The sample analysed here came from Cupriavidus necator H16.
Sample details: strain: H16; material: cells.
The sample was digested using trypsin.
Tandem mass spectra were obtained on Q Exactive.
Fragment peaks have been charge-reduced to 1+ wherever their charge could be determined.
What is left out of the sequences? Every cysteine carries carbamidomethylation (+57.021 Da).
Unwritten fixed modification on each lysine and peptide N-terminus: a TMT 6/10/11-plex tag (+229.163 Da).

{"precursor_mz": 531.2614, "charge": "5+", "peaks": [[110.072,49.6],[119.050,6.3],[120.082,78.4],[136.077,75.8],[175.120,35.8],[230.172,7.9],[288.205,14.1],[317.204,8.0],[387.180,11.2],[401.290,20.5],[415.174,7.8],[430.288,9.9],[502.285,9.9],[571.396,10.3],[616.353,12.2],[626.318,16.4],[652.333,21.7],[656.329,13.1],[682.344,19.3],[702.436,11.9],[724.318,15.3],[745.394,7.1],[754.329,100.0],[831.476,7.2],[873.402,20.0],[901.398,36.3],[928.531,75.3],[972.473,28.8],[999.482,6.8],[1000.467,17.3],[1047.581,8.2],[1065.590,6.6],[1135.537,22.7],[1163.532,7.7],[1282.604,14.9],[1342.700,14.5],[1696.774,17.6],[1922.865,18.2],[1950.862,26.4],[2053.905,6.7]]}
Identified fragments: Imm-H 110.072 | Imm-F 120.082 | Imm-Y 136.077 | y1 175.120 | intact tag 230.172 | y2 288.205 | b1 317.204 | y3 401.290 | int GGYH 415.174 | b3 502.285 | y5 571.396 | y6 702.436 | y13++ 745.394 | b5 754.329 | y7 831.476 | a6 873.402 | b6 901.398 | y8 928.531 | a7 972.473 | b7 1000.467 | y9-H2O 1047.581 | y9 1065.590 | a8 1135.537 | b8 1163.532 | y12 1342.700 | a15 1922.865 | b15 1950.862
Proposed peptide: SQGVDFVYFGGYHPEMGLLLR plus a calcium ion in place of two protons (+37.947 Da), site not determined 0.90
From protein: ABC-type transporter, periplasmic component: HAAT family (livK1, Q0K8G3); Location: 216-236; Neutral mass: 2651.271 Da